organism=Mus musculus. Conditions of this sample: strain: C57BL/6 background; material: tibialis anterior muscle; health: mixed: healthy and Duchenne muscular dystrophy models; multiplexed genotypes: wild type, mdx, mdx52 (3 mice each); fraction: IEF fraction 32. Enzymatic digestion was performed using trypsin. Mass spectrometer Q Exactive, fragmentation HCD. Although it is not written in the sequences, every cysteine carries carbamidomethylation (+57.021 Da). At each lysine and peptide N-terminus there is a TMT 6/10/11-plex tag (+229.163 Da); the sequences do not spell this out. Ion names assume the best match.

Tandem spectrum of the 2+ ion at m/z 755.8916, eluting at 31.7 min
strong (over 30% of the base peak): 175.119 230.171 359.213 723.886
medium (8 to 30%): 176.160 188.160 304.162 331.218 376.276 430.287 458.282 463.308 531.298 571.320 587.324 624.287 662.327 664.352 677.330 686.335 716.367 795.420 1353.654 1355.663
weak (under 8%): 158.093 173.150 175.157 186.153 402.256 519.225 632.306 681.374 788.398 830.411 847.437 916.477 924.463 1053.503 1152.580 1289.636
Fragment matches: tag ion at 230.171 | a1 at 331.218 | b1 at 359.213 | y1 at 376.276 | a2 at 430.287 | b2 at 458.282 | y2 at 463.308 | b3 at 587.324 | y3-NH3 at 664.352 | y3 at 681.374 | b4 at 716.367 | y4 at 795.420 | b5 at 830.411 | y5 at 924.463 | y6 at 1053.503 | y7 at 1152.580
Hits:
1. EVEENW[+31.9898]SK (very likely, 90%)
Modified residues: dioxidation on W6
Formula: C60[13C]8H105N13[15N]2O23
Theoretical neutral mass: 1509.7717 Da
Share of listed intensity explained: 54%
Backbone bonds with an ion: 7 of 7
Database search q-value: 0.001
Neutral mass: 1509.769 Da
Residues the ladder does not order: none